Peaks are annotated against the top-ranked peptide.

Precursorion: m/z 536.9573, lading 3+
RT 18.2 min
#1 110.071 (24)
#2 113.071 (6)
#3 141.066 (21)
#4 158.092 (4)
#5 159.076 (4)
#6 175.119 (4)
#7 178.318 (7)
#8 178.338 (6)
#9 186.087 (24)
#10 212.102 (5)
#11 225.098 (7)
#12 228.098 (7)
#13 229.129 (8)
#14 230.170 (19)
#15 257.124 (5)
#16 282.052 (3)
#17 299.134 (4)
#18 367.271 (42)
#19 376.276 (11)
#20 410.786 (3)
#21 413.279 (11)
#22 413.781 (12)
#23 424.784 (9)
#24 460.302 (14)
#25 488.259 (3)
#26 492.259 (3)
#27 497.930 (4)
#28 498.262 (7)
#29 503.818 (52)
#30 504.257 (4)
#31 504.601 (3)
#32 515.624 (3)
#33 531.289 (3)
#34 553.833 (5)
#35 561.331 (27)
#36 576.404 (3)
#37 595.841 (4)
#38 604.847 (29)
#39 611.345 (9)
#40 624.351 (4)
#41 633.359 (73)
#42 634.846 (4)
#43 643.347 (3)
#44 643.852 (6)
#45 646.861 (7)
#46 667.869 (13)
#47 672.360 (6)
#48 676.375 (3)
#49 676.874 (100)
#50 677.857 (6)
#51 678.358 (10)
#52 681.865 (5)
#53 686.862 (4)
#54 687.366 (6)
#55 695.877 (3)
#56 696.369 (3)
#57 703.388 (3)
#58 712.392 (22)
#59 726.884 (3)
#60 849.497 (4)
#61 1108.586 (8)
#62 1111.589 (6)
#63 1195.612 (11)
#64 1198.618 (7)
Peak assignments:
376.276 y1
367.271 y2++
424.784 y3++
460.302 y4++
503.818 y5++
561.331 y6++
604.847 y7++
633.359 y8++
676.874 y9++
712.392 y10++
186.087 b3
257.124 b4
595.841 y7-H2O++
624.351 y8-H2O++
667.869 y9-H2O++
703.388 y10-H2O++
158.092 a3
229.129 a4
141.066 internal-AS-H2O
159.076 internal-AS
230.170 whole tag
Possible identities:
1) GGAASGSDSADK[+229.1629]K[+229.1629] | 99%
Elemental formula: C60[13C]8H115N17[15N]2O25 | Monoisotopic mass: 1607.8521 Da | Precursor error: -1.2 ppm | Bonds covered: 10 of 12 | Measured neutral mass: 1607.850 Da

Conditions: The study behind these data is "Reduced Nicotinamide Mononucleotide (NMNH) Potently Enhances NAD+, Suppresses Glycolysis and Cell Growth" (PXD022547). Taxonomy: Homo sapiens. Recorded for this sample: material: cultured cells. Digestion enzyme: trypsin. Instrument used: Orbitrap Fusion Lumos. Fragmentation used: HCD.